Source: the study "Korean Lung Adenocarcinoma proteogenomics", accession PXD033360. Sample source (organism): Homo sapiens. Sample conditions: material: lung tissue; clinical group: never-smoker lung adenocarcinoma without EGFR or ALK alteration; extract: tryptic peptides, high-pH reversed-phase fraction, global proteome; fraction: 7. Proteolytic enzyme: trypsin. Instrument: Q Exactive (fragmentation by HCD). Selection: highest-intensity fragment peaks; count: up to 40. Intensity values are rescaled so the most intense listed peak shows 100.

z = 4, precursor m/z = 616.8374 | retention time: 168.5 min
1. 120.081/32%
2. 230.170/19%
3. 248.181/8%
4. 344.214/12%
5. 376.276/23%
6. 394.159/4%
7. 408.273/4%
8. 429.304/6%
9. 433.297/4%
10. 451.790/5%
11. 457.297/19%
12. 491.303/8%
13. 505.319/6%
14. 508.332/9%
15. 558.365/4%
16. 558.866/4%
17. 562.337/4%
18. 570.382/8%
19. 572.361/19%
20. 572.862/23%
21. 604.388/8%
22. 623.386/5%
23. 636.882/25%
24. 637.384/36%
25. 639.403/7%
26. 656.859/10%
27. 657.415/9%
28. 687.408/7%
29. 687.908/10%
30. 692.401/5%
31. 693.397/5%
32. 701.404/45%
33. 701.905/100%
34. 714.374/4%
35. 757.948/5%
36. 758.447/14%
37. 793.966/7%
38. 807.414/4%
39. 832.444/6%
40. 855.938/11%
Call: [TMT6plex]-NIISPPWDFREFEVEK[TMT6plex] - secure
Modified residues: a TMT 6/10/11-plex tag on the N-terminus and a TMT 6/10/11-plex tag on K16
Elemental formula: C110[13C]8H176N24[15N]2O31
Theoretical neutral mass: 2463.3204 Da
Share of listed intensity explained: 32%
Bonds covered: 11 of 15
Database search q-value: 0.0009
Observed mass: 2463.320 Da
Order not shown by the fragments: F9-E13
Annotation: 120.08 = immonium F; 230.17 = intact tag; 344.21 = b1; 376.28 = y1; 429.30 = a2; 457.30 = b2; 505.32 = y2; 570.38 = b3; 604.39 = y3; 639.40 = b4-H2O; 656.86 = y8++; 657.42 = b4; 714.37 = y9++; 807.41 = y10++; 855.94 = y11++